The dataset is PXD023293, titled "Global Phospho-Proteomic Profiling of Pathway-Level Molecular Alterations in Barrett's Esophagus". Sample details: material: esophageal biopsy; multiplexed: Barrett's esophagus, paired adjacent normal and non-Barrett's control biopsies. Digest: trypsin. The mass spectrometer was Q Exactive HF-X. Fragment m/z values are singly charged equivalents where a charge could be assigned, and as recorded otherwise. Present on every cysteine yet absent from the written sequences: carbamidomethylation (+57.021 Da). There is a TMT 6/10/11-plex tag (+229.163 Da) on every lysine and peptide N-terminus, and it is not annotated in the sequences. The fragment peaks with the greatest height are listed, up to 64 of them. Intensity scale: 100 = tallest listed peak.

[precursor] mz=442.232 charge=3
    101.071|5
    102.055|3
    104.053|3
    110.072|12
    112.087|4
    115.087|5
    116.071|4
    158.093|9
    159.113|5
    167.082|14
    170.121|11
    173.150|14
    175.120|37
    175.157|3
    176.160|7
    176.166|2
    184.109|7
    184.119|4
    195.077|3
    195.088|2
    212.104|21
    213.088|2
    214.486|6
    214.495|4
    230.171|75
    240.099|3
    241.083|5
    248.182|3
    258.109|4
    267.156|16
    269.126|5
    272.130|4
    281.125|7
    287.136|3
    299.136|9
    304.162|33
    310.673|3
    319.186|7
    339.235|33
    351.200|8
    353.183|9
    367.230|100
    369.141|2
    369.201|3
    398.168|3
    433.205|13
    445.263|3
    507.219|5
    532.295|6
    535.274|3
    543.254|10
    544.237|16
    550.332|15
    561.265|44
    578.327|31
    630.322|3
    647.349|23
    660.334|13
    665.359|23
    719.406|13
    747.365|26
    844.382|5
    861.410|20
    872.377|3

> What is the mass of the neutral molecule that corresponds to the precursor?
Mass (neutral) 1323.674 Da, computed as (m/z − 1.00728) × 3.

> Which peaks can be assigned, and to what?
y1 +R: 175.120
y2 +E: 304.162
y3 +E: 433.205
y4 +Q: 561.265
y5 +V: 660.334
y6 +S: 747.365
y7 +N: 861.410
b1 +H: 367.230
b1(2+): 184.119
b3 +PN: 578.327
b4 +S: 665.359
y1-NH3: 158.093
y2-NH3: 287.136
y4-H2O: 543.254
y4-NH3: 544.237
y4-H2O(2+): 272.130
y7-NH3: 844.382
b4-H2O: 647.349
a1: 339.235
a3: 550.332
PN-CO internal: 184.109
PN internal: 212.104
QE-H2O internal: 240.099
QE internal: 258.109
PNS-H2O internal: 281.125
PNS internal: 299.136
imm. Q: 101.071
imm. E: 102.055
imm. H: 110.072
imm. R-NH3: 112.087
intact tag: 230.171

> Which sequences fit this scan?
HPNSVQEER - 99%